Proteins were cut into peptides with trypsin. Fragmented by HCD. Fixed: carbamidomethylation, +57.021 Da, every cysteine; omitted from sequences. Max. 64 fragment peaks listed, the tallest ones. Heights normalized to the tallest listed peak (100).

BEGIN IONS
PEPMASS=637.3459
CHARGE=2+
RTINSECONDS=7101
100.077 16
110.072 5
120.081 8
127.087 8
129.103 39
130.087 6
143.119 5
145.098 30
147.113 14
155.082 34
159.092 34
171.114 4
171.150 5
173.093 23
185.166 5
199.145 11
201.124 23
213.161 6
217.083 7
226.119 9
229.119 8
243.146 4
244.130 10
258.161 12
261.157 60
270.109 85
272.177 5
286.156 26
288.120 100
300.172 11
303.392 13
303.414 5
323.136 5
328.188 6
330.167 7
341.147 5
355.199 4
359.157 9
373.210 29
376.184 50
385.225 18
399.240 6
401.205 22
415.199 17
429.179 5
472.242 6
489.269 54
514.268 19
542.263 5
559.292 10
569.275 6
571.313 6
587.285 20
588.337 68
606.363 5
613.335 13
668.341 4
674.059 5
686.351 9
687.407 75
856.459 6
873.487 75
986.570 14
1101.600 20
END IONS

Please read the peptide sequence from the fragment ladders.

The neutral mass calculated from the precursor m/z 637.3459 and charge 2+ is 1272.677 Da.

y series, C-terminal end first, starting from the mass of water plus a proton (19.018):
y1 147.113: +128.095 = K
y2 261.157: +114.044 = N
y3 376.184: +115.027 = D
y4 489.269: +113.085 = L/I
y5 588.337: +99.068 = V
y6 687.407: +99.070 = V
y7 873.487: +186.080 = W
y8 986.570: +113.083 = L/I
y9 1101.600: +115.030 = D
MH+ exceeds the last y ion by 172.08, corresponding to a gap, perhaps A + T

b series, N-terminal end first, starting from the mass of a proton (1.007):
b2 173.093: +172.086 = a gap, perhaps A + T
b3 288.120: +115.027 = D
b4 401.205: +113.085 = L/I
b5 587.285: +186.080 = W
b6 686.351: +99.066 = V

These steps get as far as <gap 172.086>DLWVVLDNK, leaving the gaps open. Each L may be isoleucine.

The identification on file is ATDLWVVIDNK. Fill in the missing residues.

The gap of 172.086 is AT, calculated 172.085.
The whole peptide comes to 1272.671 Da, against 1272.677 measured.

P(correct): 99%
Assigned peaks: 129.103 = y1-H2O, 130.087 = y1-NH3, 145.098 = a2, 147.113 = y1, 155.082 = b2-H2O, 159.092 = imm(W), 171.150 = internal-VV-CO, 173.093 = b2, 185.166 = internal-VI-CO, 199.145 = internal-VV, 201.124 = internal-DL-CO, 213.161 = internal-VI, 217.083 = internal-TD, 229.119 = internal-DL, 243.146 = y2-H2O, 244.130 = y2-NH3, 261.157 = y2, 270.109 = b3-H2O, 272.177 = internal-LW-CO, 286.156 = y5-NH3(2+), 288.120 = b3, 300.172 = internal-LW, 328.188 = internal-VID, 330.167 = internal-TDL, 359.157 = y3-NH3, 373.210 = a4, 376.184 = y3, 385.225 = internal-WVV, 399.240 = internal-LWV, 401.205 = b4, 415.199 = internal-DLW, 472.242 = y4-NH3, 489.269 = y4, 514.268 = internal-DLWV, 559.292 = a5, 569.275 = b5-H2O, 571.313 = y5-NH3, 587.285 = b5, 588.337 = y5, 668.341 = b6-H2O, 686.351 = b6, 687.407 = y6, 856.459 = y7-NH3, 873.487 = y7, 986.570 = y8, 1101.600 = y9